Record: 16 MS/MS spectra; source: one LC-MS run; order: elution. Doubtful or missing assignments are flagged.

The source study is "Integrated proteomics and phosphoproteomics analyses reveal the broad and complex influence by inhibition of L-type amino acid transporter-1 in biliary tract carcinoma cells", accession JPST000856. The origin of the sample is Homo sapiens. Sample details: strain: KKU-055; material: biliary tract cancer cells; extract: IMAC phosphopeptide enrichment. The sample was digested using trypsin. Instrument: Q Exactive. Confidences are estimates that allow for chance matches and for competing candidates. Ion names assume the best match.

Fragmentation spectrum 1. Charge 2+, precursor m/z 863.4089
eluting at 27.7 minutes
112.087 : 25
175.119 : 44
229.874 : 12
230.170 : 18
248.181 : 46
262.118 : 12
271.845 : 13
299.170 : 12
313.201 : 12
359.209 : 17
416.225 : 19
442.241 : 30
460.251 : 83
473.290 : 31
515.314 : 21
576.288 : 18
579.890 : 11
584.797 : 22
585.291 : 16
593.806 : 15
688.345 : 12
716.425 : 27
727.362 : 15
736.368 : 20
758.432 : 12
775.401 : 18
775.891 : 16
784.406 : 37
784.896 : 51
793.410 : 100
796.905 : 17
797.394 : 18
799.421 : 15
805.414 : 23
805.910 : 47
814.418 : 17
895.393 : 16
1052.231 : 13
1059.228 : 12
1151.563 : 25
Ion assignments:
* 112.087 = imm. R-NH3
* 175.119 = y1
* 230.170 = cleaved tag
* 359.209 = b1
* 442.241 = y4-H2O
* 460.251 = y4
* 515.314 = b2
* 584.797 = b8-H3PO4^2
* 727.362 = b11-H3PO4^2
* 814.418 = p-H3PO4^2
Call: [TMT6plex]-ERPS[Phospho]SREDTPSR
Confidence: long shot, 25%
Could also be: [TMT6plex]-ERPSS[Phospho]REDTPSR [long shot, 25%]; [TMT6plex]-ERPSSREDTPS[Phospho]R [long shot, 25%]; [TMT6plex]-ERPSSREDT[Phospho]PSR [long shot, 10%]
Positional isomers that this scan does not fully resolve.

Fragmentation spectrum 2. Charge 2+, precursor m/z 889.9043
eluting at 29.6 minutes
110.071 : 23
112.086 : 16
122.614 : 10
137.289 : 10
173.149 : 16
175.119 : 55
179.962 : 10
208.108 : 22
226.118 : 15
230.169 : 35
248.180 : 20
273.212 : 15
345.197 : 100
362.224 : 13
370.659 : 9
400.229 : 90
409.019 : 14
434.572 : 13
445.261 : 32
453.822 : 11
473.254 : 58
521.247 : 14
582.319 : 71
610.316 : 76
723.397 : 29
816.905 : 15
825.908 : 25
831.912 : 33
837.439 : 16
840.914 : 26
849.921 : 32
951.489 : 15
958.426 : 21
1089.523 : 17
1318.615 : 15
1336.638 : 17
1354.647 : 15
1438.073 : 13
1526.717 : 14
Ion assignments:
* 110.071 = imm. H
* 112.086 = imm. R-NH3
* 175.119 = y1
* 226.118 = PQ internal
* 230.169 = cleaved tag
* 345.197 = b1
* 400.229 = y3
* 445.261 = a2
* 473.254 = b2
* 582.319 = a3
* 610.316 = b3
* 723.397 = b4
* 837.439 = b5
* 840.914 = p-H3PO4^2
* 951.489 = b6
* 958.426 = y9-H3PO4
* 1336.638 = y12-H3PO4
Call: [TMT6plex]-DQHLNNSSSS[Phospho]PQR
Confidence: likely, 70%
Could also be: [TMT6plex]-DQHLNNSS[Phospho]SSPQR [long shot, 10%]; [TMT6plex]-DQHLNNSSS[Phospho]SPQR [long shot, 10%]; [TMT6plex]-DQHLNNS[Phospho]SSSPQR [long shot, 5%]
Positional isomers that this scan does not fully resolve.

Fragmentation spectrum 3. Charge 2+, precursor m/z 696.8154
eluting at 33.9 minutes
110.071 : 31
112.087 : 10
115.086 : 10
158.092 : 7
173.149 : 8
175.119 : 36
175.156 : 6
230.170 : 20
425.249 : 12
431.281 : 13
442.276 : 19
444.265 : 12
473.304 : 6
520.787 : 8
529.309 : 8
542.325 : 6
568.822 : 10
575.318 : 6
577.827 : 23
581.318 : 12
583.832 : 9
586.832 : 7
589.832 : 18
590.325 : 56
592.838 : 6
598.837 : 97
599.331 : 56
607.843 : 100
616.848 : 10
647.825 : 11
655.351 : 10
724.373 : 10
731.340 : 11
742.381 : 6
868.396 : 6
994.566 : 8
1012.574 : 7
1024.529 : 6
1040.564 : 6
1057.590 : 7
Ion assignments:
* 112.087 = imm. R-NH3
* 158.092 = y1-NH3
* 175.119 = y1
* 230.170 = cleaved tag
* 425.249 = y4-NH3
* 442.276 = y4
* 529.309 = y5
* 542.325 = b3-H3PO4
* 647.825 = p-H3PO4^2
* 655.351 = y7-H3PO4
* 742.381 = y8-H3PO4
Call: [TMT6plex]-S[Phospho]RSGS[Phospho]SPGLR
Confidence: toss-up, 40%
Could also be: [TMT6plex]-SRS[Phospho]GS[Phospho]SPGLR [toss-up, 40%]; [TMT6plex]-S[Phospho]RSGSS[Phospho]PGLR [long shot, 10%]; [TMT6plex]-SRS[Phospho]GSS[Phospho]PGLR [long shot, 5%]
Positional isomers that this scan does not fully resolve.

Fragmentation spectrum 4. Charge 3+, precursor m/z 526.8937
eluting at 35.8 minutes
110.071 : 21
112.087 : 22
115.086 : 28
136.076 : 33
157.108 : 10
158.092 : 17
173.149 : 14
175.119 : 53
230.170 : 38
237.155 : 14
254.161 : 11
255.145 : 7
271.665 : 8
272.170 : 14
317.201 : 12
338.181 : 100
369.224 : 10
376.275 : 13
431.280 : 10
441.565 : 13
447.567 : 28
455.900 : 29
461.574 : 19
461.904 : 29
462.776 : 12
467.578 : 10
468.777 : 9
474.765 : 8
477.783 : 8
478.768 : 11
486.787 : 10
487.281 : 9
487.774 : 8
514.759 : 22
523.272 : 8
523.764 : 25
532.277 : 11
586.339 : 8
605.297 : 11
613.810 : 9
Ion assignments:
* 112.087 = imm. R-NH3
* 136.076 = imm. Y
* 157.108 = y1-H2O
* 158.092 = y1-NH3
* 175.119 = y1
* 230.170 = cleaved tag
* 237.155 = b2^2
* 271.665 = b3-H3PO4^2
* 317.201 = b1
* 338.181 = y2
Call: [TMT6plex]-SRS[Phospho]YS[Phospho]RDYR
Confidence: toss-up, 45%
Could also be: [TMT6plex]-SRS[Phospho]Y[Phospho]SRDYR [long shot, 35%]; [TMT6plex]-SRSY[Phospho]S[Phospho]RDYR [long shot, 10%]
Positional isomers that this scan does not fully resolve.

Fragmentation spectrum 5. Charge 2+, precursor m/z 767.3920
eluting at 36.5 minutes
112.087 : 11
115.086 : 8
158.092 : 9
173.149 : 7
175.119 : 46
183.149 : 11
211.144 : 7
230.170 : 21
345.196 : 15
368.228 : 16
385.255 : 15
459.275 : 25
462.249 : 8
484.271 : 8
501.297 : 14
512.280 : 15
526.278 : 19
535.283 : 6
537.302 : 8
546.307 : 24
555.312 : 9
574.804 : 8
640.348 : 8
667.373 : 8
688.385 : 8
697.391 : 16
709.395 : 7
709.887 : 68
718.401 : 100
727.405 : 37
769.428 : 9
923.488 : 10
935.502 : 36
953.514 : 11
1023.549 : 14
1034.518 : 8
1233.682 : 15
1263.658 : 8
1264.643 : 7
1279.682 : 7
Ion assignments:
* 112.087 = imm. R-NH3
* 158.092 = y1-NH3
* 175.119 = y1
* 183.149 = PL-CO internal
* 211.144 = PL internal
* 230.170 = cleaved tag
* 345.196 = b1
* 368.228 = y3-NH3
* 385.255 = y3
* 462.249 = b6-H3PO4^2
* 484.271 = b2-NH3
* 501.297 = b2
* 526.278 = b7-H3PO4^2
* 546.307 = y9-H3PO4^2
* 574.804 = b8-H3PO4^2
* 667.373 = b4-H3PO4
* 718.401 = p-H3PO4^2
* 769.428 = y6
* 923.488 = b6-H3PO4
* 935.502 = y8-H3PO4
Call: [TMT6plex]-DRPS[Phospho]QQQPLR
Confidence: near certain, 99%
Could also be: none found

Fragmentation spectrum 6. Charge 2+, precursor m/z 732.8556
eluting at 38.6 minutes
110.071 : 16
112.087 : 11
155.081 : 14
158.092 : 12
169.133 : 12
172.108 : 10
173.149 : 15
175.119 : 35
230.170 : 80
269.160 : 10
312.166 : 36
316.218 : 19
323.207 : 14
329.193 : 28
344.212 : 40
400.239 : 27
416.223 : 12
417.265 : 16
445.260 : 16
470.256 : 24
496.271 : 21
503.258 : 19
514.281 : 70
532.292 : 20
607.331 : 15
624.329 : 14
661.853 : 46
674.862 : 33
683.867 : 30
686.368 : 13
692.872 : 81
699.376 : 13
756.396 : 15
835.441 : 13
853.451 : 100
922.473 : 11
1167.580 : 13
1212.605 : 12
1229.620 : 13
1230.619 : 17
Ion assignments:
* 112.087 = imm. R-NH3
* 155.081 = PG internal
* 158.092 = y1-NH3
* 175.119 = y1
* 230.170 = cleaved tag
* 312.166 = y3-NH3
* 316.218 = a1
* 329.193 = y3
* 344.212 = b1
* 416.223 = y4
* 417.265 = a2
* 445.260 = b2
* 503.258 = y5
* 514.281 = b3-H3PO4
* 683.867 = p-H3PO4^2
* 699.376 = y7
* 756.396 = y8
* 835.441 = y9-H2O
* 853.451 = y9
* 922.473 = y10-H3PO4
Call: [TMT6plex]-NTS[Phospho]PGPVSSPGR
Confidence: near certain, 99%
Could also be: none found

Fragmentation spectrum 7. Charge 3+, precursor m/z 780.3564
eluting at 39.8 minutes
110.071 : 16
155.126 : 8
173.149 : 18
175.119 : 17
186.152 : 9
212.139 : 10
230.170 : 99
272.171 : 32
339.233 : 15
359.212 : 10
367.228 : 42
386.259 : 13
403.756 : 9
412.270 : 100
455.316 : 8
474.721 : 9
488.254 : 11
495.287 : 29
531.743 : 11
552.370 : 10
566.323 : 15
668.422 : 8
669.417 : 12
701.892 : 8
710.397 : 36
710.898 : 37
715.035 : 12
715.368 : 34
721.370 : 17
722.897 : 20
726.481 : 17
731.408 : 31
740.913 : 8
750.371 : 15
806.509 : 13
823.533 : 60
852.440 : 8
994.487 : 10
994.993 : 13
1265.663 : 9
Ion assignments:
* 110.071 = imm. H
* 175.119 = y1
* 230.170 = cleaved tag
* 272.171 = y2
* 339.233 = a1
* 367.228 = b1
* 403.756 = y5-NH3^2
* 412.270 = y5^2
* 455.316 = PK[TMT6plex] internal
* 495.287 = b2
* 552.370 = PPK[TMT6plex] internal
* 566.323 = b3
* 726.481 = y4
* 750.371 = b5-H3PO4
* 806.509 = y5-NH3
* 823.533 = y5
Call: [TMT6plex]-HQAS[Phospho]DS[Phospho]ENEEPPK[TMT6plex]PR
Confidence: near certain, 99%
Could also be: none found

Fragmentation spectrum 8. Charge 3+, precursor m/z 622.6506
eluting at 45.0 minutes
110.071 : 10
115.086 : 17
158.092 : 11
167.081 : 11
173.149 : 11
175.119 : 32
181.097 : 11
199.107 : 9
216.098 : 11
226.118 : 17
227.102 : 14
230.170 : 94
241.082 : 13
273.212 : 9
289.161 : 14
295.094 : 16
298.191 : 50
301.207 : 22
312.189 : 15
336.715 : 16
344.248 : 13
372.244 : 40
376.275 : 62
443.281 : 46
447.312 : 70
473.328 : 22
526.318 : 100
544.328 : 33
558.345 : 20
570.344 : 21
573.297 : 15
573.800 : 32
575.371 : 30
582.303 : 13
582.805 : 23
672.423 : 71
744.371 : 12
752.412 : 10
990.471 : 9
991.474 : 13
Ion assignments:
* 199.107 = PE-CO internal
* 216.098 = SQ internal
* 226.118 = PQ internal
* 227.102 = PE internal
* 230.170 = cleaved tag
* 273.212 = a1
* 301.207 = b1
* 336.715 = y4^2
* 344.248 = a2
* 372.244 = b2
* 376.275 = y1
* 443.281 = b3
* 447.312 = y2
* 526.318 = b4-H3PO4
* 558.345 = y3-NH3
* 575.371 = y3
* 672.423 = y4
* 752.412 = b6-H3PO4
Call: [TMT6plex]-AAAT[Phospho]PESQEPQAK[TMT6plex]
Confidence: likely, 65%
Could also be: [TMT6plex]-AAATPES[Phospho]QEPQAK[TMT6plex] [long shot, 35%]
Positional isomers that this scan does not fully resolve.

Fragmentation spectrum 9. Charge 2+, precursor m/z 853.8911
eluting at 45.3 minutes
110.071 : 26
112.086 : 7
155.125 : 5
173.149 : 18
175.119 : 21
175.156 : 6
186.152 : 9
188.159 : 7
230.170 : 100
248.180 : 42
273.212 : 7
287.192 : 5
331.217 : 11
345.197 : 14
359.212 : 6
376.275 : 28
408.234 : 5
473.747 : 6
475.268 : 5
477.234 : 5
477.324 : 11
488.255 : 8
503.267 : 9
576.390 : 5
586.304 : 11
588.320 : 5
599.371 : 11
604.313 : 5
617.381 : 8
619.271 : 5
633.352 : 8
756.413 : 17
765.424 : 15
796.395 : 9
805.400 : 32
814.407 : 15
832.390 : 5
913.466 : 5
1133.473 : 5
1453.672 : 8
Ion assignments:
* 230.170 = cleaved tag
* 345.197 = b1
* 376.275 = y1
* 477.234 = a2
* 477.324 = y2
* 576.390 = y3
* 619.271 = b3
Call: [TMT6plex]-DC[Carbamidomethyl]NS[Phospho]ESEVTK[TMT6plex]
Confidence: toss-up, 60%
Could also be: [TMT6plex]-DC[Carbamidomethyl]NSES[Phospho]EVTK[TMT6plex] [long shot, 30%]
Positional isomers that this scan does not fully resolve.

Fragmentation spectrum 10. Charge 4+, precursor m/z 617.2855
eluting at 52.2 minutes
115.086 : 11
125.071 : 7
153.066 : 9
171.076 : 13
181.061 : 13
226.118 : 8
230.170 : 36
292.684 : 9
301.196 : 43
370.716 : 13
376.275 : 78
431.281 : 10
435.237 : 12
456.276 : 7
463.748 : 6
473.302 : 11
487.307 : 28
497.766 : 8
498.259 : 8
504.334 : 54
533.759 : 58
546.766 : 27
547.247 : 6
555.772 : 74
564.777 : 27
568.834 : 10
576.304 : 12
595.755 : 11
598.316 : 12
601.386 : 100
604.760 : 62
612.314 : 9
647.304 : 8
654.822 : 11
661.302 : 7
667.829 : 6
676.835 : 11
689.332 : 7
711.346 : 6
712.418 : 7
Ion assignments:
* 226.118 = PQ internal
* 230.170 = cleaved tag
* 292.684 = y3-NH3^2
* 301.196 = y3^2
* 370.716 = b5-H3PO4^2
* 376.275 = y1
* 435.237 = b6-H3PO4^2
* 456.276 = b2-NH3
* 463.748 = b7-H3PO4^2
* 473.302 = b2
* 487.307 = y2-NH3
* 504.334 = y2
* 547.247 = b8-H3PO4^2
* 601.386 = y3
* 604.760 = b9-H3PO4^2
* 661.302 = b10-H3PO4^2
* 712.418 = y4-H2O
Call: [TMT6plex]-SRPTS[Phospho]EGS[Phospho]DIESTEPQK[TMT6plex]
Confidence: likely, 65%
Could also be: [TMT6plex]-SRPT[Phospho]SEGS[Phospho]DIESTEPQK[TMT6plex] [long shot, 30%]
Positional isomers that this scan does not fully resolve.

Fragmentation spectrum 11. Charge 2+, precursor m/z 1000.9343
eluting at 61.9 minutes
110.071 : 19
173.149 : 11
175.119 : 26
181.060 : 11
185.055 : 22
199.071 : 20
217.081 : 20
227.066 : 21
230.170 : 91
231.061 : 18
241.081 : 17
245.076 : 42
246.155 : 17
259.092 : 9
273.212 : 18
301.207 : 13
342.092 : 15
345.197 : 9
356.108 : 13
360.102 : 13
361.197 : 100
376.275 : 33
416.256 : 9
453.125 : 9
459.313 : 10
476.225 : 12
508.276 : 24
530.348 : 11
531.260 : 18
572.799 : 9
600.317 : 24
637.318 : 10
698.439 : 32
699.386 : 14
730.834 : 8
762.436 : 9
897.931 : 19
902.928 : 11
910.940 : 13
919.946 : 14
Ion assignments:
* 110.071 = imm. H
* 175.119 = y1
* 230.170 = cleaved tag
* 273.212 = a1
* 301.207 = b1
* 342.092 = EDD-H2O internal
* 360.102 = EDD internal
* 361.197 = y2
* 476.225 = y3
Call: [TMT6plex]-AM[Oxidation]S[Phospho]EVTSLHEDDWR
Confidence: toss-up, 55%
Could also be: [TMT6plex]-AM[Oxidation]SEVT[Phospho]SLHEDDWR [long shot, 20%]; [TMT6plex]-AM[Oxidation]SEVTS[Phospho]LHEDDWR [long shot, 20%]
Positional isomers that this scan does not fully resolve.

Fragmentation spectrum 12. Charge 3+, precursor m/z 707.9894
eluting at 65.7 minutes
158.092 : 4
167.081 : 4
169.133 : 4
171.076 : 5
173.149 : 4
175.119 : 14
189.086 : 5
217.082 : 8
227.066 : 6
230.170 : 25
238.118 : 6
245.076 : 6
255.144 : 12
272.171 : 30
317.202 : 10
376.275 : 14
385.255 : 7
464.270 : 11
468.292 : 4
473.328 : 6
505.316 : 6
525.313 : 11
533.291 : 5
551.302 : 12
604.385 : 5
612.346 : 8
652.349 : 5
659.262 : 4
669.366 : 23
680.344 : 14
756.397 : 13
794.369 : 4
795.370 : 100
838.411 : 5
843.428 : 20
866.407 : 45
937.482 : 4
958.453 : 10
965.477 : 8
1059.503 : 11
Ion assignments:
* 158.092 = y1-NH3
* 175.119 = y1
* 189.086 = SE-CO internal
* 217.082 = SE internal
* 227.066 = ED-H2O internal
* 230.170 = cleaved tag
* 245.076 = ED internal
* 255.144 = y2-NH3
* 272.171 = y2
* 317.202 = b1
* 385.255 = y3
* 464.270 = b2
* 468.292 = y4-H3PO4
* 525.313 = y5-H3PO4
* 533.291 = b3-H2O
* 551.302 = b3
* 612.346 = y6-H3PO4
* 652.349 = a4
* 669.366 = y7-H3PO4
* 680.344 = b4
* 756.397 = y8-H3PO4
* 795.370 = b5
* 838.411 = a6
* 843.428 = y9-H3PO4
* 866.407 = b6
* 937.482 = a7
* 958.453 = y10-H3PO4
* 965.477 = b7
* 1059.503 = y11-H3PO4
Call: [TMT6plex]-SFSEDAVTDSSGSGT[Phospho]LPR
Confidence: very likely, 95%
Could also be: none found

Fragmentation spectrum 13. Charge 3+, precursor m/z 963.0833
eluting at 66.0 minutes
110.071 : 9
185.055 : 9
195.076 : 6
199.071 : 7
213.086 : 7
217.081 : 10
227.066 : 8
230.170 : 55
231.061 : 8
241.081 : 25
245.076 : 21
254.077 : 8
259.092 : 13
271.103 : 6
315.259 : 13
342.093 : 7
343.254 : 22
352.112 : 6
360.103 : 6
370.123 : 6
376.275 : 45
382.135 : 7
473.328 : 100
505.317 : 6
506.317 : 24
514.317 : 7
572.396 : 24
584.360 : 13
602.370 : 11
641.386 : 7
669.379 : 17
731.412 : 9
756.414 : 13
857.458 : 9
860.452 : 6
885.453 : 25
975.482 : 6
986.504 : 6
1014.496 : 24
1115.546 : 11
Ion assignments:
* 199.071 = SE-H2O internal
* 217.081 = SE internal
* 227.066 = ED-H2O internal
* 230.170 = cleaved tag
* 241.081 = EE-H2O internal
* 245.076 = ED internal
* 259.092 = EE internal
* 315.259 = a1
* 343.254 = b1
* 376.275 = y1
* 473.328 = y2
* 506.317 = b2
* 584.360 = y3-H2O
* 602.370 = y3
* 641.386 = a3
* 669.379 = b3
* 731.412 = y4
* 756.414 = b4
* 857.458 = a5
* 860.452 = y5
* 885.453 = b5
* 975.482 = y6
* 986.504 = a6
* 1014.496 = b6
* 1115.546 = b7
Call: [TMT6plex]-IYYSEETS[Phospho]SDQGNEDEEEPK[TMT6plex]
Confidence: toss-up, 50%
Could also be: [TMT6plex]-IYYSEETSS[Phospho]DQGNEDEEEPK[TMT6plex] [toss-up, 45%]
Positional isomers that this scan does not fully resolve.

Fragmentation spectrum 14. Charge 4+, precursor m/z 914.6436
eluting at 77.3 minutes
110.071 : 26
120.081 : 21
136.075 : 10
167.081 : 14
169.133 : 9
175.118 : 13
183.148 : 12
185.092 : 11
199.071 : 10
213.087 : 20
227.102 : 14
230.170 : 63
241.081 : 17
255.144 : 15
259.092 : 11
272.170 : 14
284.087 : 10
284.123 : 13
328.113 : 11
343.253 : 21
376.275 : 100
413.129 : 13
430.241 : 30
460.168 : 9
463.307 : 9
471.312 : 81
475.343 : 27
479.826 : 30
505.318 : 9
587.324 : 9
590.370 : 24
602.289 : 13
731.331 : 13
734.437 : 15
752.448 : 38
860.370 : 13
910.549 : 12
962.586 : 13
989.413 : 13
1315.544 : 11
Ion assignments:
* 175.118 = y1
* 230.170 = cleaved tag
* 255.144 = y2-NH3
* 272.170 = y2
* 284.123 = GPE internal
* 343.253 = b1
* 430.241 = y4
* 471.312 = b2
* 602.289 = y6
* 731.331 = y7
* 734.437 = b5-H2O
* 752.448 = b5
* 860.370 = y8
* 962.586 = b7
* 989.413 = y9
* 1315.544 = y13-H3PO4
Call: [TMT6plex]-LQPPSPLGPEGS[Phospho]VEESEAEAS[Phospho]GEEEEGDGTPR
Confidence: toss-up, 45%
Could also be: [TMT6plex]-LQPPSPLGPEGSVEES[Phospho]EAEAS[Phospho]GEEEEGDGTPR [long shot, 35%]; [TMT6plex]-LQPPSPLGPEGS[Phospho]VEES[Phospho]EAEASGEEEEGDGTPR [long shot, 5%]
Positional isomers that this scan does not fully resolve.

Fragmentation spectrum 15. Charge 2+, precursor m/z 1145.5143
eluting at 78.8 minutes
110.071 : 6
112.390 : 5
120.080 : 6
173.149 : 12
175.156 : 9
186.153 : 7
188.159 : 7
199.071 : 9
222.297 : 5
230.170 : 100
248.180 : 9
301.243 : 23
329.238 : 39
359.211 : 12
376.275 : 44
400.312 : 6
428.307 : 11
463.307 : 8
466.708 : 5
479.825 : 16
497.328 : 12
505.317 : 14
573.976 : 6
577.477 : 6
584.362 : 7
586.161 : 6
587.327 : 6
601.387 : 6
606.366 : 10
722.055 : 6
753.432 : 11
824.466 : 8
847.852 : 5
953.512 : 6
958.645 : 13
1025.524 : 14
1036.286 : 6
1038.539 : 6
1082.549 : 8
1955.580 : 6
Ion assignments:
* 120.080 = imm. F
* 230.170 = cleaved tag
* 301.243 = a1
* 329.238 = b1
* 376.275 = y1
* 400.312 = a2
* 428.307 = b2
* 497.328 = b3-H3PO4
* 505.317 = y2
* 584.362 = b4-H3PO4
* 606.366 = y3
* 753.432 = y4
* 824.466 = y5
* 953.512 = y6
* 1082.549 = y7
Call: [TMT6plex]-VVS[Phospho]STS[Phospho]EEEEAFTEK[TMT6plex]
Confidence: toss-up, 50%
Could also be: [TMT6plex]-VVS[Phospho]ST[Phospho]SEEEEAFTEK[TMT6plex] [long shot, 35%]; [TMT6plex]-VVSS[Phospho]TS[Phospho]EEEEAFTEK[TMT6plex] [long shot, 5%]
Positional isomers that this scan does not fully resolve.

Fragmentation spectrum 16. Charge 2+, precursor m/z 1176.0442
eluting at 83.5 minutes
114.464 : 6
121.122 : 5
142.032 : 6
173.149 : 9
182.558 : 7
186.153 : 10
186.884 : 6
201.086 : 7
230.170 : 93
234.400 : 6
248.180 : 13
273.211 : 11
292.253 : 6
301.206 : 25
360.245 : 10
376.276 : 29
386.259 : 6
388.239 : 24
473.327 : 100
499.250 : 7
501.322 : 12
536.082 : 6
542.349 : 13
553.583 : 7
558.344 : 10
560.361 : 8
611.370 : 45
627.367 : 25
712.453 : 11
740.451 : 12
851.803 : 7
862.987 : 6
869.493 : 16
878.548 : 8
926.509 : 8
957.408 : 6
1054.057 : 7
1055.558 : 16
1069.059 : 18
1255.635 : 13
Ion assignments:
* 201.086 = EA internal
* 230.170 = cleaved tag
* 273.211 = a1
* 301.206 = b1
* 360.245 = a2
* 376.276 = y1
* 388.239 = b2
* 473.327 = y2
* 501.322 = b3
* 542.349 = y3-H3PO4
* 558.344 = b4
* 627.367 = b5-H3PO4
* 740.451 = b6-H3PO4
* 869.493 = b7-H3PO4
* 926.509 = b8-H3PO4
* 1055.558 = b9-H3PO4
* 1255.635 = b11-H3PO4
Call: [TMT6plex]-ASLGS[Phospho]LEGEAEAEASS[Phospho]PK[TMT6plex]
Confidence: likely, 65%
Could also be: [TMT6plex]-ASLGS[Phospho]LEGEAEAEAS[Phospho]SPK[TMT6plex] [long shot, 30%]
Positional isomers that this scan does not fully resolve.